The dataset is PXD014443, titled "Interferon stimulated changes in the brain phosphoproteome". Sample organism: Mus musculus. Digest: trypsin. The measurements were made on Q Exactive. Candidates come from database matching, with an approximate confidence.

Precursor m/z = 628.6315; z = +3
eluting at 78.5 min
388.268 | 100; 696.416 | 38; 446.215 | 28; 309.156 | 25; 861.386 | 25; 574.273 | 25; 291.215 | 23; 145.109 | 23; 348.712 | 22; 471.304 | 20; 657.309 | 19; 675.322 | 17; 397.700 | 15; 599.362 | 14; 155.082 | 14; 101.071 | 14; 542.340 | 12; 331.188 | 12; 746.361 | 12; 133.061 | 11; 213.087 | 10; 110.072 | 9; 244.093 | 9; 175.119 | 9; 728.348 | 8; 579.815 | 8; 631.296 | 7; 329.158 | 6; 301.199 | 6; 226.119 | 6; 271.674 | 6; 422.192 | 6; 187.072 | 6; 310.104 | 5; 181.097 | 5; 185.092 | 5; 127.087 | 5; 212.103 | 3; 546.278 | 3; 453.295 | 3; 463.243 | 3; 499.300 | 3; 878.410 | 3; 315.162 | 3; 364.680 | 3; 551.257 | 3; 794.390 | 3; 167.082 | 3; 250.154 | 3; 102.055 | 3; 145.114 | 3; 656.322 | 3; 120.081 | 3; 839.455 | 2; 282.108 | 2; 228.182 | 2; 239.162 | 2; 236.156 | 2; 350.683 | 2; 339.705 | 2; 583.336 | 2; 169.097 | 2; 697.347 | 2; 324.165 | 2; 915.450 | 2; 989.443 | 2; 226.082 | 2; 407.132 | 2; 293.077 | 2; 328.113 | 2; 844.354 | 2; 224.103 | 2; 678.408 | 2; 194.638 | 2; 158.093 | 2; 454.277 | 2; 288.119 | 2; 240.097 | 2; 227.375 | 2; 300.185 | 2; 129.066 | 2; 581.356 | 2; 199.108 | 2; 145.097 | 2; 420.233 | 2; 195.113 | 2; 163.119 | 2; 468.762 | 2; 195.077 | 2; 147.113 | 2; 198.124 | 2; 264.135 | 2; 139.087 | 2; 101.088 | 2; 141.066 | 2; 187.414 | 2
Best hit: (+144.10)-WDQTADQTPGAT(+79.97)PK(+144.10)
Confidence: 99%
Other candidates: none close
Modified residues: an iTRAQ 4-plex tag on the N-terminus, phosphorylation on T12 and an iTRAQ 4-plex tag on K14 | Share of listed intensity explained: 71% | Bonds covered: 11 of 13 | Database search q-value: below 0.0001 | Source protein: Splicing factor 3B subunit 1 (Sf3b1, Q99NB9) | Residues: 200-213 | Species: Mus musculus | Neutral mass: 1882.873 Da | Residues the ladder does not order: G10-T12
Explained peaks:
  291.22 y1 +K(+144.10)
  388.27 y2 +P
  194.64 y2++
  697.35 y5 +GAT(+79.97)
  794.39 y6 +P
  397.70 y6++
  331.19 b1 +(+144.10)-W
  446.22 b2 +D
  574.27 b3 +Q
  675.32 b4 +T
  746.36 b5 +A
  861.39 b6 +D
  989.44 b7 +Q
  471.30 y3-H3PO4
  236.16 y3-H3PO4++
  542.34 y4-H3PO4
  271.67 y4-H3PO4++
  599.36 y5-H3PO4
  300.19 y5-H3PO4++
  696.42 y6-H3PO4
  348.71 y6-H3PO4++
  878.41 y7-NH3
  657.31 b4-H2O
  728.35 b5-H2O
  844.35 b6-NH3
  546.28 a3
  127.09 int. PG-CO
  129.07 int. GA
  155.08 int. PG
  181.10 int. TP-H2O
  187.07 int. AD
  199.11 int. TP
  226.12 int. PGA
  244.09 int. DQ
  288.12 int. TAD
  407.13 int. PGAT(+79.97)
  101.07 imm Q
  145.11 whole tag